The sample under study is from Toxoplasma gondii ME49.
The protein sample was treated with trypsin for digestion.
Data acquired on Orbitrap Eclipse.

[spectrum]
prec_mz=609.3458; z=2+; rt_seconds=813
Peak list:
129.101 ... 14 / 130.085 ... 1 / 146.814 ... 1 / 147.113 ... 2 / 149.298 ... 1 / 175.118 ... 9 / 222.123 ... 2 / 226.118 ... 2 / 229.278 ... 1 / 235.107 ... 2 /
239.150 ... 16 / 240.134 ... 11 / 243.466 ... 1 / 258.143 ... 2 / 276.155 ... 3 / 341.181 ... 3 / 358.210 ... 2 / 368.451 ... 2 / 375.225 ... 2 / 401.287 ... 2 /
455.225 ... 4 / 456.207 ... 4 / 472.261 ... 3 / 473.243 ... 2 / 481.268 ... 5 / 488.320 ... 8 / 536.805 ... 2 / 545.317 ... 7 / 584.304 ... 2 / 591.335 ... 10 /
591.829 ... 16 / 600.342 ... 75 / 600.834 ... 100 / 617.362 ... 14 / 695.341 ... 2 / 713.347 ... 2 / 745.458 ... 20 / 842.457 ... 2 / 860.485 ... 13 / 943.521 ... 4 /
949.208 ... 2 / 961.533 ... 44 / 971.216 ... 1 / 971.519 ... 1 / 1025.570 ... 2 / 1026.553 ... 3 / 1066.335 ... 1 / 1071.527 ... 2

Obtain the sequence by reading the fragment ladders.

With a charge of 2+, the precursor at m/z 609.3458 amounts to 1216.677 Da as a neutral molecule.

Take water plus a proton (19.018) as the start and read the y series from the C-terminus:
y1 175.118: +156.100 = R
y3 401.287: +226.169 = perhaps L/I + L/I
y4 488.320: +87.033 = S
y5 617.362: +129.042 = E
y6 745.458: +128.096 = K
y7 860.485: +115.027 = D
y8 961.533: +101.048 = T
What is left from the last y ion to MH+: 256.15 = a gap that could be K + Q

The steps fix <gap 256.15>TDKES<gap 226.169>R, where a mass stands for residues that they leave open.

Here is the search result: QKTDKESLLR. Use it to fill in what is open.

QK accounts for the 256.15 gap (calc. 256.154).
LL accounts for the 226.169 gap (calc. 226.168).
Whole peptide: calculated 1216.678 Da, measured 1216.677.

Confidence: 99%
Peak assignments: 175.118 is y1; 401.287 is y3; 488.320 is y4; 617.362 is y5; 745.458 is y6; 860.485 is y7; 961.533 is y8; 481.268 is y8(2+); 545.317 is y9(2+); 358.210 is b3; 943.521 is y8-H2O; 472.261 is y8-H2O(2+); 536.805 is y9-NH3(2+); 239.150 is b2-H2O; 240.134 is b2-NH3; 341.181 is b3-NH3; 455.225 is b4-H2O; 456.207 is b4-NH3; 584.304 is b5-NH3; 713.347 is b6-NH3; 1025.570 is b9-H2O; 1026.553 is b9-NH3; 600.342 is p-H2O(2+); 600.834 is p-NH3(2+); 258.143 is internal KE